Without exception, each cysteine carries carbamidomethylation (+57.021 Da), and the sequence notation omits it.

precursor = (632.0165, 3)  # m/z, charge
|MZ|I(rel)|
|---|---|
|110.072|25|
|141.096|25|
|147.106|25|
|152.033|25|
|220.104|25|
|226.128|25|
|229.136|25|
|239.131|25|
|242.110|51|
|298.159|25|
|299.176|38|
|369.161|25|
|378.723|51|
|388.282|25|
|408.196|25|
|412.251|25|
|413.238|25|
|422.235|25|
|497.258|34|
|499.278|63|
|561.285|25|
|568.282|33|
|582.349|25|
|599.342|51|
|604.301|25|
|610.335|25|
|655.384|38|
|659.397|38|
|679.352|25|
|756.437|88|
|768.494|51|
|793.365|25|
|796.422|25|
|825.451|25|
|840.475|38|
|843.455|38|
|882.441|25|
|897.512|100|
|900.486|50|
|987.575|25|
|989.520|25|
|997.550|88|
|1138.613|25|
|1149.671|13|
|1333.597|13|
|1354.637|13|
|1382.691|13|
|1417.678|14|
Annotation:
659.397 → y7
756.437 → y8 +P
378.723 → y8++
843.455 → y9 +S
422.235 → y9++
900.486 → y10 +G
997.550 → y11 +P
499.278 → y11++
299.176 → b3 +GQI
412.251 → b4 +I
655.384 → b6 +KD
768.494 → b7 +I
897.512 → b8 +E
1138.613 → b11 +PGS
825.451 → y9-H2O
413.238 → y9-H2O++
882.441 → y10-H2O
561.285 → b11-NH3++
Best candidate: GQIIKDIEPGSPAEAAGLK (prob. 99%)
Mods: none
Molecular formula: C83H140N22O28
Theoretical neutral mass: 1893.0207 Da
Error: +3.7 ppm
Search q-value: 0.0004
Observed mass: 1893.028 Da
Order taken from the database: G1-I3, K5-D6, A13-K19

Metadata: The peptides come from proteins digested with trypsin.